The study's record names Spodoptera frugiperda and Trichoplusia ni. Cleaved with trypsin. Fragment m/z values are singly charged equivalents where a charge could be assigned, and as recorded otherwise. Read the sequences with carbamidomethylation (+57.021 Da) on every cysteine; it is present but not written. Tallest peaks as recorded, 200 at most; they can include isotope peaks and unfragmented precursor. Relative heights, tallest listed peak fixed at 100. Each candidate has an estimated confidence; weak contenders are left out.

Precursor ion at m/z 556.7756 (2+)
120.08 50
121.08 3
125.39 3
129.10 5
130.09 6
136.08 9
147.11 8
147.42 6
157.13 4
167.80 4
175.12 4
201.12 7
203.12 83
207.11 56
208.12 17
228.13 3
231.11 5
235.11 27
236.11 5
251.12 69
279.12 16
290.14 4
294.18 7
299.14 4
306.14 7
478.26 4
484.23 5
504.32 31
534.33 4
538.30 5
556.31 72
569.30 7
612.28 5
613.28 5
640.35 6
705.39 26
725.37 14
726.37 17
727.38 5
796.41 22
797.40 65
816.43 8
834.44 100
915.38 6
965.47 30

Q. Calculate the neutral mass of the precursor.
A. Subtract 1.00728 from the m/z and multiply the result by 2: 1111.537 Da.

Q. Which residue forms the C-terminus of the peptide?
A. It is lysine (K).

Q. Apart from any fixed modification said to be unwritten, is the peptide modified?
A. No, there is none to report.

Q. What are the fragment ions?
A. 834.44 is y7, 251.12 is a2, 120.08 is imm(F), 504.32 is y4, 965.47 is y8, 705.39 is y6, 279.12 is b2, 147.11 is y1, 816.43 is y7-H2O, 294.18 is y2, 130.09 is y1-NH3, 129.10 is y1-H2O, 121.08 is imm(F) 13C

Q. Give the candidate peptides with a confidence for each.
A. FMESNPLFK [almost certain, 99%]

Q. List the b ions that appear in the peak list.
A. b2.

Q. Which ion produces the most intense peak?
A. The peak at m/z 834.44 comes from y7, that is, the last 7 residues (ESNPLFK), charge 1+.

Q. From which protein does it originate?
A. Acyl-coenzyme A oxidase (LOC113508821, A0A7E5X3F4, Trichoplusia ni), residues 58 to 66.